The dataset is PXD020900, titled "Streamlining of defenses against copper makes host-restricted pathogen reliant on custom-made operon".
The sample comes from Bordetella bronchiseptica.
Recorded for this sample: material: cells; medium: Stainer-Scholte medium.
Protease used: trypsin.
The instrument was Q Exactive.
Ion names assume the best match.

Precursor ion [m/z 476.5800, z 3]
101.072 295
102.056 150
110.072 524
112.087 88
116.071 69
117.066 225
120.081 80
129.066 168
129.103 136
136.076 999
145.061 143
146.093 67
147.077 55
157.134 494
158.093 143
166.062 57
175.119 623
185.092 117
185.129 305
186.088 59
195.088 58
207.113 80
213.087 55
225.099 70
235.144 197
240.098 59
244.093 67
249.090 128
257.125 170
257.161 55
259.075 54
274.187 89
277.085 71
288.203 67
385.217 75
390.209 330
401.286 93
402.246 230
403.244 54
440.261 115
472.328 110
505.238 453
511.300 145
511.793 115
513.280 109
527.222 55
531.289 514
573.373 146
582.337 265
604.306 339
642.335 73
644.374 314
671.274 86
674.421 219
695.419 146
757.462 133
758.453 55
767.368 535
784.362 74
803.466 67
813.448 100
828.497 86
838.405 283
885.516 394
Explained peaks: 175.12: y1 +R, 274.19: y2 +V, 402.25: y3 +Q, 531.29: y4 +E, 644.37: y5 +L, 757.46: y6 +L, 828.50: y7 +A, 885.52: y8 +G, 511.79: y9++ +H, 642.34: y12++ +SSS, 145.06: b2 +GS, 671.27: b8, 784.36: b9 +L, 158.09: y1-NH3, 257.16: y2-NH3, 385.22: y3-NH3, 513.28: y4-H2O, 117.07: a2, 101.07: imm(Q), 102.06: imm(E), 110.07: imm(H), 112.09: imm(R-NH3)
Likeliest peptide: GSSSSHGALLEQVR (99%)
Mods: none | Calculated monoisotopic mass: 1426.7165 Da | Backbone bonds with an ion: 10 of 13 | Species: Bordetella bronchiseptica | Residues the ladder does not order: G1-S2
Probable second peptide in the scan: M(+15.99)ETTAIIR/2 at m/z 475.75, with 277.09: b2, 288.20: y2, 401.29: y3, 472.33: y4, 573.37: y5, 674.42: y6, 803.47: y7